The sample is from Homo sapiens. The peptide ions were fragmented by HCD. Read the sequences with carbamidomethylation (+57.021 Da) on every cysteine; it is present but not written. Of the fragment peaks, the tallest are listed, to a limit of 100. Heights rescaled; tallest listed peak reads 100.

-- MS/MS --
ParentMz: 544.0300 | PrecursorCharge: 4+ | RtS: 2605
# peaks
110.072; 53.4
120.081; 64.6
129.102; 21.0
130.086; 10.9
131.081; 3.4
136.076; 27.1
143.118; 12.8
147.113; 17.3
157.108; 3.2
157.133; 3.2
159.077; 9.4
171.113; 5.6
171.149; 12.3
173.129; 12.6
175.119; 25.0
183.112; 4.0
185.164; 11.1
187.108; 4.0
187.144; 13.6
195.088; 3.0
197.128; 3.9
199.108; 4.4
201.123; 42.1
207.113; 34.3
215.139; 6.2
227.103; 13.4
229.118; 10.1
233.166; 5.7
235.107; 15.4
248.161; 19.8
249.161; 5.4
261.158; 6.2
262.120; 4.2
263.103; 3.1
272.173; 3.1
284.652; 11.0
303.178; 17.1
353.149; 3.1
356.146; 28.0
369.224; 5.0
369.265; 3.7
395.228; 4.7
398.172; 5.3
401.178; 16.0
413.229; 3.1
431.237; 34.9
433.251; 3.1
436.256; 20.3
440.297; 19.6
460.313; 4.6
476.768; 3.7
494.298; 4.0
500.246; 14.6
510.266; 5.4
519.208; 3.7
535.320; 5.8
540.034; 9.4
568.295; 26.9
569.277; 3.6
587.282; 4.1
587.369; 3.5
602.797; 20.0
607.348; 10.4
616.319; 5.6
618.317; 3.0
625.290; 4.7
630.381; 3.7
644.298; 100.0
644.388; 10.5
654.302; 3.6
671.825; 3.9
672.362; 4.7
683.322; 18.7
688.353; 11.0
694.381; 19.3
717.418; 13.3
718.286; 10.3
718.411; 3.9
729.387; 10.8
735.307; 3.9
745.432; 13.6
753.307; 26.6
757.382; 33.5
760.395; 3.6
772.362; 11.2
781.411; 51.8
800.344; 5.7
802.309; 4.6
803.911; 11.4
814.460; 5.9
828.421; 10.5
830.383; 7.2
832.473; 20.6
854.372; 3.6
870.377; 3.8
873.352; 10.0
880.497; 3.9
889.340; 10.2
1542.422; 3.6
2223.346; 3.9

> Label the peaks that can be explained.
175.119: y1 +R, 303.178: y2 +Q, 431.237: y3 +Q, 568.295: y4 +H, 284.652: y4^2, 683.322: y5 +D, 830.383: y6 +F, 602.797: y10^2, 369.265: b3 +RLV, 440.297: b4 +A, 587.369: b5 +F, 644.388: b6 +G, 745.432: b7 +T, 832.473: b8 +S, 672.362: b13^2, 157.108: y1-H2O, 413.229: y3-H2O, 814.460: b8-H2O, 262.120: internal GFG, 110.072: immonium H, 120.081: immonium F

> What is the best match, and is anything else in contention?
RLVAFGTSHGFGLFDHQQR
Confidence: almost certain
Lower-ranked matches: none in contention

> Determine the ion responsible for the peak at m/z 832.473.
That's b8 at m/z 832.473, in other words the first 8 residues (RLVAFGTS), charge 1+.

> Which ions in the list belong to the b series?
b3, b4, b5, b6, b7, b8 and b13.

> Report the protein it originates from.
LLGL scribble cell polarity complex component 2 (LLGL2, Q6P1M3), residues 601 to 619.

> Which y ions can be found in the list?
y1, y2, y3, y4, y5, y6 and y10.